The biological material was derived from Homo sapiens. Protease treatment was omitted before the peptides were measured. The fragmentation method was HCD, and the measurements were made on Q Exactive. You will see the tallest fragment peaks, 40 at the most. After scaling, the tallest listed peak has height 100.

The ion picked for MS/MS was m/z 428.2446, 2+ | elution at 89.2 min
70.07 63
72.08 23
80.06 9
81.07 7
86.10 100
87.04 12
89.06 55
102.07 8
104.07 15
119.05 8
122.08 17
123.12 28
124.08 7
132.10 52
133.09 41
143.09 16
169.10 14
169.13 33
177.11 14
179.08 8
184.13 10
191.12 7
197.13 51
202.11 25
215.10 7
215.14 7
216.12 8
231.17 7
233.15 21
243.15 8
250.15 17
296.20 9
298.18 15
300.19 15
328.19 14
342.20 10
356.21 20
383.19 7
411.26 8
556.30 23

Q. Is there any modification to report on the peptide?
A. None to report.

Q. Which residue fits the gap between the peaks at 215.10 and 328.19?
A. A gap of 113.09 fits leucine or isoleucine (L/I), residue mass 113.08.

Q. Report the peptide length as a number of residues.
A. Length: 8 residues.

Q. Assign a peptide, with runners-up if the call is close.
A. VDILDPAL (prob. 0.99)

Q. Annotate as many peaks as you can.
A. immonium P 70.07 | immonium V 72.08 | immonium L/I 86.10 | y1 132.10 | b2 215.10 | y3 300.19 | b3 328.19 | int(DIL) 342.20 | b5 556.30

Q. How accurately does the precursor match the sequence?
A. The error is -0.3 ppm relative to the theoretical m/z of 428.2447.